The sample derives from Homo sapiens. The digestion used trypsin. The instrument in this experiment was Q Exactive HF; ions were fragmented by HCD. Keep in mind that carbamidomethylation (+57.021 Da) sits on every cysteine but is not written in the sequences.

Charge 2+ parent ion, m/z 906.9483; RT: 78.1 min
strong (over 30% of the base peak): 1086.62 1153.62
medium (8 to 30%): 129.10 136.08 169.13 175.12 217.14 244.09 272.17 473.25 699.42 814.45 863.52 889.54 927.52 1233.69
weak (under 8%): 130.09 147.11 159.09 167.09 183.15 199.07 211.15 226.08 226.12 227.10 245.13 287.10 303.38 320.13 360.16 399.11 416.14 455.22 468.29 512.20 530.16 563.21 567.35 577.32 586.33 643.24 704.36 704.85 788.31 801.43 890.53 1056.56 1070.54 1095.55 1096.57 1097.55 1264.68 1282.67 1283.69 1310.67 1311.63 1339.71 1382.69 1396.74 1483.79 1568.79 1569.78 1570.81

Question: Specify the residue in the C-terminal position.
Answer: Arginine (R)

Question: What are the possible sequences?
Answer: LMDNGEPELDIISNPR
Match confidence: 99%
Other contenders: none found

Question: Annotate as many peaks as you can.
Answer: y10 (1153.62), y1 (175.12), y6 (699.42), a2 (217.14), y4 (473.25), y2 (272.17), y8 (927.52), y7 (814.45), y5 (586.33), y12 (1339.71), DNGE internal (416.14), DNG internal (287.10), y10++ (577.32), y9 (1056.56), b6-NH3 (643.24), b2 (245.13), y11 (1282.67), EP internal (227.10), b3 (360.16)

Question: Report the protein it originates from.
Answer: ATPase MORC2 (MORC2, Q9Y6X9), residues 206 to 221.